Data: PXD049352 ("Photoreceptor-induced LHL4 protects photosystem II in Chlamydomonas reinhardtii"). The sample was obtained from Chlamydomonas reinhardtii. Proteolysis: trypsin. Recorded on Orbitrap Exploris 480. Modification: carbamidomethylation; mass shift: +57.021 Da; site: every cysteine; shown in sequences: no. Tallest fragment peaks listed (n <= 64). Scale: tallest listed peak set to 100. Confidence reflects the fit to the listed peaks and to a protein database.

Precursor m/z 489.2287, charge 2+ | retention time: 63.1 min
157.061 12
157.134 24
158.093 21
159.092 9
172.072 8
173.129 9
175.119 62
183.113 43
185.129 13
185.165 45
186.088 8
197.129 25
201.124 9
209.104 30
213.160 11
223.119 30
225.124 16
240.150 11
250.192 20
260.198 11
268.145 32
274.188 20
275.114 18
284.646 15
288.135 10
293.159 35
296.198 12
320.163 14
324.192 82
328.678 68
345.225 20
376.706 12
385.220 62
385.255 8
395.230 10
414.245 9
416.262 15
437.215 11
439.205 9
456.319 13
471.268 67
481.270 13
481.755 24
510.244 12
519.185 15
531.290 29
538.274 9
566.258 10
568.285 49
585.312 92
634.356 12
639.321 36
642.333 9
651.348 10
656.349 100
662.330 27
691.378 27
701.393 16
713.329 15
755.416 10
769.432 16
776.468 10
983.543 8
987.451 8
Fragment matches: {"175.119": "y1", "345.225": "y3", "416.262": "y4", "531.290": "y5", "662.330": "y6", "158.093": "y1-17", "288.135": "a2", "159.092": "W immonium"}
Peptide matches:
#1 EWMDALGR 0.90
Chemical formula: C42H64N12O13S; Calculated monoisotopic mass: 976.4437 Da; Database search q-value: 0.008; Organism: Chlamydomonas reinhardtii